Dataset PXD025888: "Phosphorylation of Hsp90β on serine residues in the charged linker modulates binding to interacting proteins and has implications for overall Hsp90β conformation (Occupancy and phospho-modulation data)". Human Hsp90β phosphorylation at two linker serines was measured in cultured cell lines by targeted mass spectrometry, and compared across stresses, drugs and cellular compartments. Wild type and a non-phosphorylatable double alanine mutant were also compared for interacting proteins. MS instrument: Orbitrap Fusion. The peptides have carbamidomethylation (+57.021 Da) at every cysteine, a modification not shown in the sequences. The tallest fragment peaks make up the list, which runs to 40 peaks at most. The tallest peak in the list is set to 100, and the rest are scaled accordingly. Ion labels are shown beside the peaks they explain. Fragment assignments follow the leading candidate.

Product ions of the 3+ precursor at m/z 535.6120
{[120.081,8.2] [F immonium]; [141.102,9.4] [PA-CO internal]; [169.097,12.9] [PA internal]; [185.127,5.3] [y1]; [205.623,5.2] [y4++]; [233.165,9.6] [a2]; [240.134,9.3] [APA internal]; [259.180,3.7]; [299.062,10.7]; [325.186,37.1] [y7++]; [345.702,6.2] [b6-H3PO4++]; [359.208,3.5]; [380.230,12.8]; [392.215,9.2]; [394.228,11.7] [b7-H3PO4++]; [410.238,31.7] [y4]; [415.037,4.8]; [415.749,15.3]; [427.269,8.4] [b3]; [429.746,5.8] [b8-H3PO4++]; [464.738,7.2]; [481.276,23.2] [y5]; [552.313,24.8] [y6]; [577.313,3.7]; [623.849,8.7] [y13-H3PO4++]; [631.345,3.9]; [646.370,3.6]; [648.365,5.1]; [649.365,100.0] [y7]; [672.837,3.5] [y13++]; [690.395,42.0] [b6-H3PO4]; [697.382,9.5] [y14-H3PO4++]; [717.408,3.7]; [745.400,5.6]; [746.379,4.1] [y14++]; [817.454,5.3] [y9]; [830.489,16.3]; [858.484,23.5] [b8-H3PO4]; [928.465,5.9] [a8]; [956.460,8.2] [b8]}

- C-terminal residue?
  Arginine, i.e. R.

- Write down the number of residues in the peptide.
  15 residues.

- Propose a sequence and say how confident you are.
  LFR(+10)PPS(ph)PAPAAPGAR(+10)
Probability correct: 99%

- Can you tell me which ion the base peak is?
  Peak m/z 649.365 -> y7: the last 7 residues (PAAPGAR), charge 1+.

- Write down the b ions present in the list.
  b3 and b8.